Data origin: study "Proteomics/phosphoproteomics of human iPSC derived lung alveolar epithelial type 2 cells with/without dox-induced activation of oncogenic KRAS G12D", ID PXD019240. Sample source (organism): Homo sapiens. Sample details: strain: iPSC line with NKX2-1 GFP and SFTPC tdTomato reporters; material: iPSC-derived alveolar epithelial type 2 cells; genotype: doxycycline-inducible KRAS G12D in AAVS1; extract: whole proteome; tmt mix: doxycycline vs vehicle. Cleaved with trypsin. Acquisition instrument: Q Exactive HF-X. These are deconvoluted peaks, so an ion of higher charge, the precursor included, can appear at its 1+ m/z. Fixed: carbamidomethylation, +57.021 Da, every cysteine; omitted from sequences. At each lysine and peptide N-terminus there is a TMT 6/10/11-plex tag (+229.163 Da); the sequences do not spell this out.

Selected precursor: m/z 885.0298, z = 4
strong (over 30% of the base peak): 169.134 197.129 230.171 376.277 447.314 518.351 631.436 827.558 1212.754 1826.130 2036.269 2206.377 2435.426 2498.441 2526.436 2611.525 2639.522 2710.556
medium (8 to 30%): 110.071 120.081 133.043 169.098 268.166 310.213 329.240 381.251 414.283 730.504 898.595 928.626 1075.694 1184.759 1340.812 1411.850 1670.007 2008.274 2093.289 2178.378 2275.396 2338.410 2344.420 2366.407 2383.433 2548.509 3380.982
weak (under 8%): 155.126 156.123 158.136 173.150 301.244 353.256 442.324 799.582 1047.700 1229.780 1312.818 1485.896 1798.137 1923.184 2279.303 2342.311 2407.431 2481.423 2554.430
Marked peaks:
- y1+, 376.277
- y2+, 447.314
- y3+, 518.351
- y4+, 631.436
- y5+, 730.504
- y6+, 827.558
- y6++, 414.283
- y7+, 898.595
- b1+, 329.240
- b2+, 442.324
- b3+, 799.582
- b4+, 928.626
- b5+, 1075.694
- b6+, 1212.754
- b7+, 1340.812
- b8+, 1411.850
- b10+, 1826.130
- b11+, 1923.184
- b12+, 2036.269
- b13+, 2093.289
- b14+, 2206.377
- b15+, 2366.407
- b16+, 2526.436
- b17+, 2639.522
- b18+, 2710.556
- a1+, 301.244
- a5+, 1047.700
- a6+, 1184.759
- a7+, 1312.818
- a10+, 1798.137
- a12+, 2008.274
- a14+, 2178.378
- a15+, 2338.410
- a16+, 2498.441
- a17+, 2611.525
- int AP, 169.098
- int PV-CO, 169.134
- int PV, 197.129
- int PIG, 268.166
- int PVL, 310.213
- int PIGL, 381.251
- imm H, 110.071
- imm F, 120.081
- imm C(cam), 133.043
- tag ion, 230.171
Rank 1: VLKEFHQAGKPIGLCCIAPVLAAK [almost certain]
Modified residues: only the fixed ones | Chemical formula: C151[13C]16H278N36[15N]4O38S2 | Theoretical neutral mass: 3536.0910 Da | Share of listed intensity explained: 85% | Bonds covered: 22 of 23 | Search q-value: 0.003 | Precursor neutral mass: 3536.090 Da | Order taken from the database: G9-K10